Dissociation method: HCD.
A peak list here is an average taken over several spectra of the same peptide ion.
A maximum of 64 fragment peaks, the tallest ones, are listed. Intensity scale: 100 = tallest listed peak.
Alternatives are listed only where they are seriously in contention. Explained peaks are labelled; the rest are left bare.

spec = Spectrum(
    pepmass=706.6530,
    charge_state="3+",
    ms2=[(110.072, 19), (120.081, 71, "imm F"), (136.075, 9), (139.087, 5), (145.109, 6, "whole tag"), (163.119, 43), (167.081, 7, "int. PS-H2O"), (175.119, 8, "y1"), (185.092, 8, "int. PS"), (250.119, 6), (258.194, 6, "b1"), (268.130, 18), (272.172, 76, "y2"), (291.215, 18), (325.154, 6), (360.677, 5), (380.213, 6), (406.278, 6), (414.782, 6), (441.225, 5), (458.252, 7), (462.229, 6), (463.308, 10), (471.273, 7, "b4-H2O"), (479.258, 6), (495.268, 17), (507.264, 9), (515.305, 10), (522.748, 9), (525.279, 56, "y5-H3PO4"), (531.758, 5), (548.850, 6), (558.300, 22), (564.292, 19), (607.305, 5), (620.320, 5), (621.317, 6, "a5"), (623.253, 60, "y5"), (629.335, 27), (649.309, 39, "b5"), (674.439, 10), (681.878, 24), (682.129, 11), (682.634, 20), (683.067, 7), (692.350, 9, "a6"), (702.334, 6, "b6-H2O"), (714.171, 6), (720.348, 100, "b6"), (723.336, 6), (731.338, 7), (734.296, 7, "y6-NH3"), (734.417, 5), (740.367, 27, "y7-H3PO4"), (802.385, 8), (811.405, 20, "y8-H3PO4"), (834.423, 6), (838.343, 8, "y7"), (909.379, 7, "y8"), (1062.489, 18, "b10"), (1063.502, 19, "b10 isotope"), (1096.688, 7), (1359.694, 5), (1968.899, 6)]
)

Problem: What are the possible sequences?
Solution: (itraq4)-LSGSC(cam)APSTGFASQPSS(ph)PR - 95%

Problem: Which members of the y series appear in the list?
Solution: y1, y2, y5, y7 and y8.

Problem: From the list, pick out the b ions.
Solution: b1, b5, b6 and b10.